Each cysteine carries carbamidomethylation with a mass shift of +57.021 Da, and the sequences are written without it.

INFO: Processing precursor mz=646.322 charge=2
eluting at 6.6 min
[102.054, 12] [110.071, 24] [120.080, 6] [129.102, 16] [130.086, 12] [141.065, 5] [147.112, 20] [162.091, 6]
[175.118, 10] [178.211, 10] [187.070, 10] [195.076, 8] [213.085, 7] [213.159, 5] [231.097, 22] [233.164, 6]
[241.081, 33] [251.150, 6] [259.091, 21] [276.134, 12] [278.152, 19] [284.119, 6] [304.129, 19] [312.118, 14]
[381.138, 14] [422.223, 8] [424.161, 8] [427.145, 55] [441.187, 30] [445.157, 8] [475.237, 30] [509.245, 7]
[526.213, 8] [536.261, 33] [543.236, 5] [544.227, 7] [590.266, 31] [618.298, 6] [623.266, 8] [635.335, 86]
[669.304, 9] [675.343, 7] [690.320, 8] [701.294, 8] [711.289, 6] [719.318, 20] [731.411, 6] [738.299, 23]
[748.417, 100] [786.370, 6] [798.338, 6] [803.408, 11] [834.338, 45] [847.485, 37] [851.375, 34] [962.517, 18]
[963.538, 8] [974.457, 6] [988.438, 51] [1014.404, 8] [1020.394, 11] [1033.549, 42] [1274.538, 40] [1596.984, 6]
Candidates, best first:
- EEADVIVNSTSK: 0.99
Monoisotopic mass: 1290.6303 Da; Share of listed intensity explained: 49%; Cleavages seen: 8 of 11; Order not shown by the fragments: S9-S11
Peaks accounted for:
102.054 a(1)
129.102 y(1)-18
130.086 y(1)-17
147.112 y(1)
187.070 int AD
213.159 int VI
231.097 a(2)
241.081 b(2)-18
259.091 b(2)
312.118 b(3)-18
422.223 y(4)
427.145 b(4)-18
445.157 b(4)
526.213 b(5)-18
536.261 y(5)
544.227 b(5)
618.298 y(6)-17
635.335 y(6)
748.417 y(7)
847.485 y(8)
962.517 y(9)
1033.549 y(10)

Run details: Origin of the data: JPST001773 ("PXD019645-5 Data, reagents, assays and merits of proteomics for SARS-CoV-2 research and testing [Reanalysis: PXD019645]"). Digestion of the proteins employed trypsin. The instrument used was Orbitrap Fusion Lumos.